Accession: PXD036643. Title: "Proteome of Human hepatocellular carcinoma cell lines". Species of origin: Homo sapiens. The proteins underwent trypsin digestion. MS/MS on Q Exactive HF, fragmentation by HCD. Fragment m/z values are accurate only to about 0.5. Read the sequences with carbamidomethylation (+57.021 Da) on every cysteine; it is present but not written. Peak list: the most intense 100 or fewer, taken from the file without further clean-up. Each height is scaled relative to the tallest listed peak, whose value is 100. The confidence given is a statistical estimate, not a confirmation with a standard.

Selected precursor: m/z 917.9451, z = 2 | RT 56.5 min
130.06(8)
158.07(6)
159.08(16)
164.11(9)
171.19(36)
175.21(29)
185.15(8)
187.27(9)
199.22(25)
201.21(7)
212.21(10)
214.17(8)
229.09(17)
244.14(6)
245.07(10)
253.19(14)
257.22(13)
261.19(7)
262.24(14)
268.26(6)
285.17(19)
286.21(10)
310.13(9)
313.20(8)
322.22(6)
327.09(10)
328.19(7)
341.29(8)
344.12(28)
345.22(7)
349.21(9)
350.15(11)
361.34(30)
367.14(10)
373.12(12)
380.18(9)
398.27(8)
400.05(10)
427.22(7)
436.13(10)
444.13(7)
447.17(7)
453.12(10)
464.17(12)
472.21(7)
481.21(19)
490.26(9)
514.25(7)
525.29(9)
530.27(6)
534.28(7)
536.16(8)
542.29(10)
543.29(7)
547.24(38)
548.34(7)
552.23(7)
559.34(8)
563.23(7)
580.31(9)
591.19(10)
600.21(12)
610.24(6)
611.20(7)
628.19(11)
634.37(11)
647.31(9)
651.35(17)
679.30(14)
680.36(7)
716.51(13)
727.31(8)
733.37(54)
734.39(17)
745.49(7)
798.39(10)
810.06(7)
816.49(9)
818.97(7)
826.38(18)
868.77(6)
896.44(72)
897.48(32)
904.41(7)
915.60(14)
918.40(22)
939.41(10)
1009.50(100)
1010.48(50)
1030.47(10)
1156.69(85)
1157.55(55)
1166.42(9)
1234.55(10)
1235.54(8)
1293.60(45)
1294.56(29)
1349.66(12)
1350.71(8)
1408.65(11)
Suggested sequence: VVNNDHFLYWGEVSR (prob. 99%)
Calculated monoisotopic mass: 1833.8798 Da
Intensity explained: 62%
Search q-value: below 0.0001
Species: Homo sapiens
Order not fixed by the main ion series: none
Peak annotations: 158.07 (y1-NH3); 159.08 (immonium W); 171.19 (a2); 175.21 (y1); 199.22 (b2); 244.14 (y2-H2O); 245.07 (y2-NH3); 262.24 (y2); 285.17 (a3); 313.20 (b3); 344.12 (y3-NH3); 361.34 (y3); 427.22 (b4); 472.21 (y4-H2O); 490.26 (y4); 514.25 (a5); 525.29 (b5-NH3); 530.27 (y5-NH3); 542.29 (b5); 547.24 (y5); 548.34 (y5 iso1); 647.31 (y10²⁺); 651.35 (a6); 679.30 (b6); 680.36 (b6 iso1); 733.37 (y6); 734.39 (y6 iso1); 818.97 (y13²⁺); 826.38 (b7); 896.44 (y7); 897.48 (y7 iso1); 939.41 (b8); 1009.50 (y8); 1010.48 (y8 iso1); 1156.69 (y9); 1157.55 (y9 iso1); 1293.60 (y10); 1294.56 (y10 iso1); 1408.65 (y11)